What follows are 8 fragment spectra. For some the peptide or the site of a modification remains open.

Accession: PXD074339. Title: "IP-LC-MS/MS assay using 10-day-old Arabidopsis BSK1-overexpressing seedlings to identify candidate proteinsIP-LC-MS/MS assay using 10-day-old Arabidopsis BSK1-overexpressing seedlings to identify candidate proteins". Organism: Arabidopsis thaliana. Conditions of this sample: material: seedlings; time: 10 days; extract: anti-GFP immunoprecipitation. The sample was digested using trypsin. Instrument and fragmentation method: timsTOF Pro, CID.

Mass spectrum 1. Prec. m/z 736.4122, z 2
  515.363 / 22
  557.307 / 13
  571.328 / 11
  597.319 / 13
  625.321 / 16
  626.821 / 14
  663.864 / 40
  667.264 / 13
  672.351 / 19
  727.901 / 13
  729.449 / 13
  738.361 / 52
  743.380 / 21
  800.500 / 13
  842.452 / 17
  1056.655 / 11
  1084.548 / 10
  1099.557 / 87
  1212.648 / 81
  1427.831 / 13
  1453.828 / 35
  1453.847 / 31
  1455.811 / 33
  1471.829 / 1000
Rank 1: K(cam)DDQKAVDAALIK (prob. 15%) / KDD(cam)QKAVDAALIK (prob. 10%) / (cam)-KDDQKAVDAALIK (prob. 5%) / KD(cam)DQKAVDAALIK (prob. 5%)
Positional isomers that this scan does not fully resolve.
Explained peaks (best match):
  515.363 / 22 (y(5)+)
  557.307 / 13 (none)
  571.328 / 11 (none)
  597.319 / 13 (none)
  625.321 / 16 (none)
  626.821 / 14 (none)
  663.864 / 40 (none)
  667.264 / 13 (none)
  672.351 / 19 (none)
  727.901 / 13 (prec-NH3++)
  729.449 / 13 (none)
  738.361 / 52 (none)
  743.380 / 21 (b(6)+)
  800.500 / 13 (y(8)+)
  842.452 / 17 (b(7)+)
  1056.655 / 11 (y(10)+)
  1084.548 / 10 (none)
  1099.557 / 87 (b(10)+)
  1212.648 / 81 (b(11)+)
  1427.831 / 13 (none)
  1453.828 / 35 (none)
  1453.847 / 31 (none)
  1455.811 / 33 (none)
  1471.829 / 1000 (prec+)

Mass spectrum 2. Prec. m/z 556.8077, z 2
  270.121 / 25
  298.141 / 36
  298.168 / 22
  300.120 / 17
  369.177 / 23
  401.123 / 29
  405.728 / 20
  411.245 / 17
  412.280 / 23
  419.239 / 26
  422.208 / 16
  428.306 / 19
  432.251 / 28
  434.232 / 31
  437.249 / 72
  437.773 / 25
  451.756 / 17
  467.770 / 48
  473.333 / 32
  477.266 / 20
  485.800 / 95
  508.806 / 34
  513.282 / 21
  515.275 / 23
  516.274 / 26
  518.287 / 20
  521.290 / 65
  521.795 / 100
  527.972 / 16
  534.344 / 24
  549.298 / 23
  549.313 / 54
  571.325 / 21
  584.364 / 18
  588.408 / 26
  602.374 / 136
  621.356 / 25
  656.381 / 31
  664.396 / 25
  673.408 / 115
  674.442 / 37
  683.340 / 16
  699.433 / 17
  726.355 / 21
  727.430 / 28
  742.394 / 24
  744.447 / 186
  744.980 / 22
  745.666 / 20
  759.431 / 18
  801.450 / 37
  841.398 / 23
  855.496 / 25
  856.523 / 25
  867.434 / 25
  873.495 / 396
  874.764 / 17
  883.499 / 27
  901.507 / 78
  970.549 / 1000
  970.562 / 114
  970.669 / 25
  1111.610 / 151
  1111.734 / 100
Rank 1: AAPEAAEK(cam)LR (prob. 70%) / AAPEAAE(cam)KLR (prob. 5%)
Positional isomers that this scan does not fully resolve.
Explained peaks (best match):
  270.121 / 25 (none)
  298.141 / 36 (none)
  298.168 / 22 (none)
  300.120 / 17 (none)
  369.177 / 23 (b(4)+)
  401.123 / 29 (none)
  405.728 / 20 (none)
  411.245 / 17 (none)
  412.280 / 23 (none)
  419.239 / 26 (none)
  422.208 / 16 (b(5)-H2O+)
  428.306 / 19 (none)
  432.251 / 28 (none)
  434.232 / 31 (none)
  437.249 / 72 (y(7)++)
  437.773 / 25 (none)
  451.756 / 17 (none)
  467.770 / 48 (none)
  473.333 / 32 (y(3)+)
  477.266 / 20 (y(8)-NH3++)
  485.800 / 95 (none)
  508.806 / 34 (none)
  513.282 / 21 (none)
  515.275 / 23 (none)
  516.274 / 26 (none)
  518.287 / 20 (none)
  521.290 / 65 (y(9)++)
  521.795 / 100 (none)
  527.972 / 16 (none)
  534.344 / 24 (none)
  549.298 / 23 (none)
  549.313 / 54 (none)
  571.325 / 21 (none)
  584.364 / 18 (y(4)-H2O+)
  588.408 / 26 (none)
  602.374 / 136 (y(4)+)
  621.356 / 25 (none)
  656.381 / 31 (y(5)-NH3+)
  664.396 / 25 (none)
  673.408 / 115 (y(5)+)
  674.442 / 37 (none)
  683.340 / 16 (none)
  699.433 / 17 (none)
  726.355 / 21 (none)
  727.430 / 28 (y(6)-NH3+)
  742.394 / 24 (none)
  744.447 / 186 (y(6)+)
  744.980 / 22 (none)
  745.666 / 20 (none)
  759.431 / 18 (none)
  801.450 / 37 (none)
  841.398 / 23 (none)
  855.496 / 25 (y(7)-H2O+)
  856.523 / 25 (none)
  867.434 / 25 (none)
  873.495 / 396 (y(7)+)
  874.764 / 17 (none)
  883.499 / 27 (none)
  901.507 / 78 (none)
  970.549 / 1000 (y(8)+)
  970.562 / 114 (none)
  970.669 / 25 (none)
  1111.610 / 151 (none)
  1111.734 / 100 (none)

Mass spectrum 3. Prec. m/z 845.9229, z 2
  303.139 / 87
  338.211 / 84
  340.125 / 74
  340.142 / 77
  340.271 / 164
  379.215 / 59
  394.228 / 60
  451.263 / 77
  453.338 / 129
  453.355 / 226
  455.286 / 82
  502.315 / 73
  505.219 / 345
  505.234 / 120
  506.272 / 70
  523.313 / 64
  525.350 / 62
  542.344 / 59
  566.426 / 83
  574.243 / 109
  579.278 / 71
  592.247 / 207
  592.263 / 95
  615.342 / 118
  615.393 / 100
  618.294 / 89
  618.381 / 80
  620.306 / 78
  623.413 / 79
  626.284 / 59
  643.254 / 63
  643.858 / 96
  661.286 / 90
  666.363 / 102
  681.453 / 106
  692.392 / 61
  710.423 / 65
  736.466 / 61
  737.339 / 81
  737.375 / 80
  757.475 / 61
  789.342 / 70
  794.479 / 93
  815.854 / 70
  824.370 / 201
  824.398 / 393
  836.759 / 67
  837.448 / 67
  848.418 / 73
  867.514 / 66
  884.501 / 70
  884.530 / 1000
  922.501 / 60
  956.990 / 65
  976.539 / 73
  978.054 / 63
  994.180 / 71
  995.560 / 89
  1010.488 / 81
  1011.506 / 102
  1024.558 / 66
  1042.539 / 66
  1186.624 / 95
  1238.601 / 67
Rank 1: C(pyrocam)TLFSSQPATLAANVK (prob. 35%)
Explained peaks:
  303.139 / 87 (none)
  338.211 / 84 (none)
  340.125 / 74 (none)
  340.142 / 77 (b(3)-H2O+)
  340.271 / 164 (none)
  379.215 / 59 (none)
  394.228 / 60 (none)
  451.263 / 77 (none)
  453.338 / 129 (none)
  453.355 / 226 (none)
  455.286 / 82 (none)
  502.315 / 73 (none)
  505.219 / 345 (b(4)+)
  505.234 / 120 (none)
  506.272 / 70 (none)
  523.313 / 64 (none)
  525.350 / 62 (none)
  542.344 / 59 (none)
  566.426 / 83 (none)
  574.243 / 109 (b(5)-H2O+)
  579.278 / 71 (none)
  592.247 / 207 (b(5)+)
  592.263 / 95 (none)
  615.342 / 118 (none)
  615.393 / 100 (y(6)+)
  618.294 / 89 (none)
  618.381 / 80 (none)
  620.306 / 78 (none)
  623.413 / 79 (none)
  626.284 / 59 (none)
  643.254 / 63 (none)
  643.858 / 96 (none)
  661.286 / 90 (none)
  666.363 / 102 (none)
  681.453 / 106 (none)
  692.392 / 61 (none)
  710.423 / 65 (none)
  736.466 / 61 (none)
  737.339 / 81 (none)
  737.375 / 80 (none)
  757.475 / 61 (none)
  789.342 / 70 (b(7)-H2O+)
  794.479 / 93 (none)
  815.854 / 70 (none)
  824.370 / 201 (none)
  824.398 / 393 (none)
  836.759 / 67 (none)
  837.448 / 67 (none)
  848.418 / 73 (none)
  867.514 / 66 (y(9)-NH3+)
  884.501 / 70 (none)
  884.530 / 1000 (y(9)+)
  922.501 / 60 (none)
  956.990 / 65 (none)
  976.539 / 73 (none)
  978.054 / 63 (none)
  994.180 / 71 (none)
  995.560 / 89 (y(10)-NH3+)
  1010.488 / 81 (none)
  1011.506 / 102 (none)
  1024.558 / 66 (none)
  1042.539 / 66 (none)
  1186.624 / 95 (y(12)+)
  1238.601 / 67 (none)

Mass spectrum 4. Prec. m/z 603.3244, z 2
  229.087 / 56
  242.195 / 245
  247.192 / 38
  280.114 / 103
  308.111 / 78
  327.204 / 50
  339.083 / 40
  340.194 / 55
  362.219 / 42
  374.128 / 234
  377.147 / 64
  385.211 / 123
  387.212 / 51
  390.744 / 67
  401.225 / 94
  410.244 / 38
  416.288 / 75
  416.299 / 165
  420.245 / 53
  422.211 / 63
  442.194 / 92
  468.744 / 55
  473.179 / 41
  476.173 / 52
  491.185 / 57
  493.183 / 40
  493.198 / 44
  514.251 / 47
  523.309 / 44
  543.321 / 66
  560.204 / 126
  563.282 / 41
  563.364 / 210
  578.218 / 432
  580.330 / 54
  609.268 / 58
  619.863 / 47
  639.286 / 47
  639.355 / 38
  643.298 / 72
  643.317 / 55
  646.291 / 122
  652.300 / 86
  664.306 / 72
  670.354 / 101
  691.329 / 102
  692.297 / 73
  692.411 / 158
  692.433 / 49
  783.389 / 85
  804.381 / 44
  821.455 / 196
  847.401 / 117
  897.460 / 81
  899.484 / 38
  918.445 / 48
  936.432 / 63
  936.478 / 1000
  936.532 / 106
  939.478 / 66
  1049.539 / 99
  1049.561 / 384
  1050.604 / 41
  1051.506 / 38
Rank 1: (cam)-VLDEEFGIVK (prob. 90%)
Explained peaks:
  229.087 / 56 (none)
  242.195 / 245 (none)
  247.192 / 38 (none)
  280.114 / 103 (none)
  308.111 / 78 (none)
  327.204 / 50 (none)
  339.083 / 40 (none)
  340.194 / 55 (none)
  362.219 / 42 (none)
  374.128 / 234 (none)
  377.147 / 64 (none)
  385.211 / 123 (b(3)+)
  387.212 / 51 (none)
  390.744 / 67 (none)
  401.225 / 94 (none)
  410.244 / 38 (none)
  416.288 / 75 (y(4)+)
  416.299 / 165 (none)
  420.245 / 53 (none)
  422.211 / 63 (none)
  442.194 / 92 (none)
  468.744 / 55 (y(8)++)
  473.179 / 41 (none)
  476.173 / 52 (none)
  491.185 / 57 (none)
  493.183 / 40 (none)
  493.198 / 44 (none)
  514.251 / 47 (b(4)+)
  523.309 / 44 (none)
  543.321 / 66 (none)
  560.204 / 126 (none)
  563.282 / 41 (none)
  563.364 / 210 (y(5)+)
  578.218 / 432 (none)
  580.330 / 54 (none)
  609.268 / 58 (none)
  619.863 / 47 (none)
  639.286 / 47 (none)
  639.355 / 38 (none)
  643.298 / 72 (b(5)+)
  643.317 / 55 (none)
  646.291 / 122 (none)
  652.300 / 86 (none)
  664.306 / 72 (none)
  670.354 / 101 (none)
  691.329 / 102 (none)
  692.297 / 73 (none)
  692.411 / 158 (y(6)+)
  692.433 / 49 (none)
  783.389 / 85 (none)
  804.381 / 44 (none)
  821.455 / 196 (y(7)+)
  847.401 / 117 (b(7)+)
  897.460 / 81 (none)
  899.484 / 38 (none)
  918.445 / 48 (y(8)-H2O+)
  936.432 / 63 (none)
  936.478 / 1000 (y(8)+)
  936.532 / 106 (none)
  939.478 / 66 (none)
  1049.539 / 99 (none)
  1049.561 / 384 (y(9)+)
  1050.604 / 41 (none)
  1051.506 / 38 (none)

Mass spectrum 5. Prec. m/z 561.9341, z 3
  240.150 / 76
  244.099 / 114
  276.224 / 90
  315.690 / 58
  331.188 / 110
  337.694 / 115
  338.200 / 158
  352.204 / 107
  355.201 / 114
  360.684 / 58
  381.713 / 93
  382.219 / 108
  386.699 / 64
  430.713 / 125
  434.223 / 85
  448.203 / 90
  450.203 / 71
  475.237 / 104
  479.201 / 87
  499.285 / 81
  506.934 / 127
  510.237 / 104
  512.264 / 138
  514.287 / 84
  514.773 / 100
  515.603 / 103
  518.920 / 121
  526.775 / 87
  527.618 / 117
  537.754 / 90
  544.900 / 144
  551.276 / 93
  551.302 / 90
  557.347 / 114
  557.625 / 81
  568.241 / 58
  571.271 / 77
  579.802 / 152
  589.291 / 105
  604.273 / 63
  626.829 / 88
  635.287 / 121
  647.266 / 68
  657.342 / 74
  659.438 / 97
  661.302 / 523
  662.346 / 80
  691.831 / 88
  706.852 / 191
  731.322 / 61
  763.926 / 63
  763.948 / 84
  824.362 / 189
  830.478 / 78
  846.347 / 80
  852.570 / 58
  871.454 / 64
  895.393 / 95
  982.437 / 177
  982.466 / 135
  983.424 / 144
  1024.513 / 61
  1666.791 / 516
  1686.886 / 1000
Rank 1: HK(cam)EHISAYGEGNER (prob. 10%) / H(cam)KEHISAYGEGNER (prob. 10%) / (cam)-HKEHISAYGEGNER (prob. 5%) / HKEH(cam)ISAYGEGNER (prob. 5%)
Positional isomers that this scan does not fully resolve.
Explained peaks (best match):
  240.150 / 76 (none)
  244.099 / 114 (none)
  276.224 / 90 (none)
  315.690 / 58 (none)
  331.188 / 110 (none)
  337.694 / 115 (none)
  338.200 / 158 (none)
  352.204 / 107 (none)
  355.201 / 114 (none)
  360.684 / 58 (none)
  381.713 / 93 (none)
  382.219 / 108 (none)
  386.699 / 64 (b(6)-NH3++)
  430.713 / 125 (none)
  434.223 / 85 (b(3)-H2O+)
  448.203 / 90 (y(8)++)
  450.203 / 71 (none)
  475.237 / 104 (y(4)+)
  479.201 / 87 (none)
  499.285 / 81 (none)
  506.934 / 127 (none)
  510.237 / 104 (none)
  512.264 / 138 (b(8)++)
  514.287 / 84 (none)
  514.773 / 100 (none)
  515.603 / 103 (none)
  518.920 / 121 (none)
  526.775 / 87 (none)
  527.618 / 117 (none)
  537.754 / 90 (none)
  544.900 / 144 (none)
  551.276 / 93 (none)
  551.302 / 90 (none)
  557.347 / 114 (none)
  557.625 / 81 (none)
  568.241 / 58 (none)
  571.271 / 77 (b(4)-H2O+)
  579.802 / 152 (none)
  589.291 / 105 (b(4)+)
  604.273 / 63 (y(5)+)
  626.829 / 88 (none)
  635.287 / 121 (none)
  647.266 / 68 (none)
  657.342 / 74 (none)
  659.438 / 97 (none)
  661.302 / 523 (y(6)+)
  662.346 / 80 (none)
  691.831 / 88 (none)
  706.852 / 191 (none)
  731.322 / 61 (none)
  763.926 / 63 (none)
  763.948 / 84 (none)
  824.362 / 189 (y(7)+)
  830.478 / 78 (none)
  846.347 / 80 (none)
  852.570 / 58 (none)
  871.454 / 64 (none)
  895.393 / 95 (y(8)+)
  982.437 / 177 (y(9)+)
  982.466 / 135 (none)
  983.424 / 144 (none)
  1024.513 / 61 (none)
  1666.791 / 516 (none)
  1686.886 / 1000 (none)

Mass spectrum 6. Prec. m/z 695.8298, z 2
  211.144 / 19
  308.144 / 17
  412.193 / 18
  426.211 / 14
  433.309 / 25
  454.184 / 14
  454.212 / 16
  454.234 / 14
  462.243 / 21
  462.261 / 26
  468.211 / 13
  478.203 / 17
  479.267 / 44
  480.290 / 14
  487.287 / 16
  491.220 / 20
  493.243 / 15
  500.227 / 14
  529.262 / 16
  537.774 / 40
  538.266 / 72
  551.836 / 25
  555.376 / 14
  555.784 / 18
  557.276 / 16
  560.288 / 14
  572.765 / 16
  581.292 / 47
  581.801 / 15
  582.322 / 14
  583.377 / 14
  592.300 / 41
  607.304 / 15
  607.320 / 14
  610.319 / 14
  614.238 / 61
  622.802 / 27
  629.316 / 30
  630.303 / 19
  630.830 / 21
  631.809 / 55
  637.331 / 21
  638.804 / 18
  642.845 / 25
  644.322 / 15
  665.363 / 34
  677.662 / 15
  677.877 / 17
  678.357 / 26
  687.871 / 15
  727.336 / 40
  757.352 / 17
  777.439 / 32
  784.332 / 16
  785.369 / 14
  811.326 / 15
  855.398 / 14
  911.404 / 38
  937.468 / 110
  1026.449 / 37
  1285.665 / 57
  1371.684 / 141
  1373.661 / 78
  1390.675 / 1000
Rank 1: GATSHC(cam)LGQNFAK (prob. 99%)
Explained peaks:
  211.144 / 19 (none)
  308.144 / 17 (none)
  412.193 / 18 (none)
  426.211 / 14 (none)
  433.309 / 25 (none)
  454.184 / 14 (none)
  454.212 / 16 (b(5)+)
  454.234 / 14 (none)
  462.243 / 21 (y(4)-NH3+)
  462.261 / 26 (none)
  468.211 / 13 (none)
  478.203 / 17 (none)
  479.267 / 44 (y(4)+)
  480.290 / 14 (none)
  487.287 / 16 (none)
  491.220 / 20 (none)
  493.243 / 15 (none)
  500.227 / 14 (none)
  529.262 / 16 (y(9)-NH3++)
  537.774 / 40 (y(9)++)
  538.266 / 72 (none)
  551.836 / 25 (none)
  555.376 / 14 (none)
  555.784 / 18 (none)
  557.276 / 16 (none)
  560.288 / 14 (none)
  572.765 / 16 (y(10)-NH3++)
  581.292 / 47 (y(10)++)
  581.801 / 15 (none)
  582.322 / 14 (none)
  583.377 / 14 (none)
  592.300 / 41 (none)
  607.304 / 15 (none)
  607.320 / 14 (y(5)+)
  610.319 / 14 (none)
  614.238 / 61 (b(6)+)
  622.802 / 27 (y(11)-H2O++)
  629.316 / 30 (none)
  630.303 / 19 (none)
  630.830 / 21 (none)
  631.809 / 55 (y(11)++)
  637.331 / 21 (none)
  638.804 / 18 (none)
  642.845 / 25 (none)
  644.322 / 15 (none)
  665.363 / 34 (none)
  677.662 / 15 (none)
  677.877 / 17 (none)
  678.357 / 26 (none)
  687.871 / 15 (none)
  727.336 / 40 (b(7)+)
  757.352 / 17 (none)
  777.439 / 32 (y(7)+)
  784.332 / 16 (b(8)+)
  785.369 / 14 (none)
  811.326 / 15 (none)
  855.398 / 14 (none)
  911.404 / 38 (none)
  937.468 / 110 (y(8)+)
  1026.449 / 37 (b(10)+)
  1285.665 / 57 (none)
  1371.684 / 141 (none)
  1373.661 / 78 (none)
  1390.675 / 1000 (prec+)

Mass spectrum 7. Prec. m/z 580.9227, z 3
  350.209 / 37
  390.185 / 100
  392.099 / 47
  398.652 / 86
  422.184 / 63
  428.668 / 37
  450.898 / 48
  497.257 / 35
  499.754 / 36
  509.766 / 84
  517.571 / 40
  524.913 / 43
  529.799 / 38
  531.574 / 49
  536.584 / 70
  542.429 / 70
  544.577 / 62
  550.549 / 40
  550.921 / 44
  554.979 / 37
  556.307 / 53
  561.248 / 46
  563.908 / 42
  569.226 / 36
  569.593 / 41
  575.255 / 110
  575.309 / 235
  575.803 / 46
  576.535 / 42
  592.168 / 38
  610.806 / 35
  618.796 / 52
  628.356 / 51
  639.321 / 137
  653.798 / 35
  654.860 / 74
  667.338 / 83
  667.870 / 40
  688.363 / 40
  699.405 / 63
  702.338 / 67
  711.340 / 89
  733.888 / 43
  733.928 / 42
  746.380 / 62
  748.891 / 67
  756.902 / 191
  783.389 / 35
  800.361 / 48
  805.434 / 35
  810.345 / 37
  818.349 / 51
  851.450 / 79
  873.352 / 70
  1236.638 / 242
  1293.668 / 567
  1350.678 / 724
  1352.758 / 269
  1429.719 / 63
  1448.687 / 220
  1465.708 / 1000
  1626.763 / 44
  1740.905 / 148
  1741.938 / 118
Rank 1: no peptide assigned

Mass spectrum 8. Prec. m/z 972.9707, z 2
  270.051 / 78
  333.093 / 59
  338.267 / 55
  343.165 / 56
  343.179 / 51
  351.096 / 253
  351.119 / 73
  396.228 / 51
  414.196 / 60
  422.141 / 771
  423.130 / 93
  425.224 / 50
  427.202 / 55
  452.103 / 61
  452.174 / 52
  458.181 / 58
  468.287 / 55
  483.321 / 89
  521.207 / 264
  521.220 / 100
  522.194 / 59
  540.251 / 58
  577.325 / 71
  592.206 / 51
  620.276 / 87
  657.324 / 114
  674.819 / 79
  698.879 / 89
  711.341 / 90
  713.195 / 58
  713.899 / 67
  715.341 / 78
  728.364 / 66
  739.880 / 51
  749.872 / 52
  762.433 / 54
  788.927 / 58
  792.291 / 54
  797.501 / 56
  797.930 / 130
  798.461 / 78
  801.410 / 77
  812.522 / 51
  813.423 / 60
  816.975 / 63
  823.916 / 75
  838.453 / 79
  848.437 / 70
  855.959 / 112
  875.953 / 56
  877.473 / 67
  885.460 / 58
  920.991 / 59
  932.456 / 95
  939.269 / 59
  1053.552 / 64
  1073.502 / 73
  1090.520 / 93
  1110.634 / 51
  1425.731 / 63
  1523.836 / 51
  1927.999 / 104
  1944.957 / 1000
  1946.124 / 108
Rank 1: VAENGSVAKPVTGDVVAN(deam)GC(cam) (prob. 85%)
Explained peaks:
  270.051 / 78 (none)
  333.093 / 59 (none)
  338.267 / 55 (none)
  343.165 / 56 (int(VAN(deam)G))
  343.179 / 51 (none)
  351.096 / 253 (y(3)+)
  351.119 / 73 (none)
  396.228 / 51 (none)
  414.196 / 60 (b(4)+)
  422.141 / 771 (y(4)+)
  423.130 / 93 (none)
  425.224 / 50 (none)
  427.202 / 55 (none)
  452.103 / 61 (none)
  452.174 / 52 (none)
  458.181 / 58 (none)
  468.287 / 55 (none)
  483.321 / 89 (none)
  521.207 / 264 (y(5)+)
  521.220 / 100 (none)
  522.194 / 59 (none)
  540.251 / 58 (b(6)-H2O+)
  577.325 / 71 (b(12)++)
  592.206 / 51 (none)
  620.276 / 87 (y(6)+)
  657.324 / 114 (b(7)+)
  674.819 / 79 (none)
  698.879 / 89 (none)
  711.341 / 90 (b(8)-NH3+)
  713.195 / 58 (none)
  713.899 / 67 (none)
  715.341 / 78 (none)
  728.364 / 66 (b(8)+)
  739.880 / 51 (none)
  749.872 / 52 (none)
  762.433 / 54 (none)
  788.927 / 58 (b(17)-H2O++)
  792.291 / 54 (none)
  797.501 / 56 (none)
  797.930 / 130 (b(17)++)
  798.461 / 78 (none)
  801.410 / 77 (none)
  812.522 / 51 (none)
  813.423 / 60 (none)
  816.975 / 63 (none)
  823.916 / 75 (none)
  838.453 / 79 (b(9)-H2O+)
  848.437 / 70 (none)
  855.959 / 112 (none)
  875.953 / 56 (none)
  877.473 / 67 (none)
  885.460 / 58 (none)
  920.991 / 59 (none)
  932.456 / 95 (none)
  939.269 / 59 (none)
  1053.552 / 64 (none)
  1073.502 / 73 (none)
  1090.520 / 93 (none)
  1110.634 / 51 (none)
  1425.731 / 63 (none)
  1523.836 / 51 (b(16)+)
  1927.999 / 104 (none)
  1944.957 / 1000 (prec+)
  1946.124 / 108 (none)